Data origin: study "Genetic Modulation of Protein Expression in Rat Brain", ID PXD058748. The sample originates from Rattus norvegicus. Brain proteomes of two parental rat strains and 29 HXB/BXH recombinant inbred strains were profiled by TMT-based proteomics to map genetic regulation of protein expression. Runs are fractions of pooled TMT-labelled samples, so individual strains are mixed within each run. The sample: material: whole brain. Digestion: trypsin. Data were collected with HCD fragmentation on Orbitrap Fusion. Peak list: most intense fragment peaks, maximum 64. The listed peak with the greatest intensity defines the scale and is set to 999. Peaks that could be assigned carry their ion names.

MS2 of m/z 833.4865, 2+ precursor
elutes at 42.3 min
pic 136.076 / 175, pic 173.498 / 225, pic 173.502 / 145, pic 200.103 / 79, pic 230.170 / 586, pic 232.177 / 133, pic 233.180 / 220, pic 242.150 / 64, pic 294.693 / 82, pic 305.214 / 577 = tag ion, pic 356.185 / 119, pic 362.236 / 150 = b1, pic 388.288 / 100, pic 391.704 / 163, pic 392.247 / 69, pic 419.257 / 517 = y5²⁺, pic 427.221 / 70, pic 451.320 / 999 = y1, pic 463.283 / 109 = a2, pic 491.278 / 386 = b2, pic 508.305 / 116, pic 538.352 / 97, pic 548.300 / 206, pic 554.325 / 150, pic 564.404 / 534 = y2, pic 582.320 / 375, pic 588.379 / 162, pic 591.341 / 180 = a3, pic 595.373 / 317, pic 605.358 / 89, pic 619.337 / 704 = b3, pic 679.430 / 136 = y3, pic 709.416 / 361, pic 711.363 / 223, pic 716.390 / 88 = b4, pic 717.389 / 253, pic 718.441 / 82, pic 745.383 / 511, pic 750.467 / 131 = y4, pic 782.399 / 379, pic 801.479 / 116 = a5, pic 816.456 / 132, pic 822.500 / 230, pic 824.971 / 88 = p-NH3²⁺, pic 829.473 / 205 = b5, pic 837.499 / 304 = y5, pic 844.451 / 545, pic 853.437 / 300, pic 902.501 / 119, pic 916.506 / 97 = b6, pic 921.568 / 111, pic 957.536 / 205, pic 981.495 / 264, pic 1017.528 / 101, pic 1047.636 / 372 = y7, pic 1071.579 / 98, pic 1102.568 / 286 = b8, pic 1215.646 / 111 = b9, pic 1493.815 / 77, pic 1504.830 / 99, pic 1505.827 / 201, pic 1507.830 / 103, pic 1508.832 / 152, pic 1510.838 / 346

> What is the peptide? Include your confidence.
* [TMTpro]-GEQPISADLK[TMTpro], near certain

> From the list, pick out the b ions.
b1, b2, b3, b4, b5, b6, b8 and b9.

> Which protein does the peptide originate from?
SOS Ras/Rho guanine nucleotide exchange factor 2 (Sos2, A0ABK0M1M3), residues 767 to 776.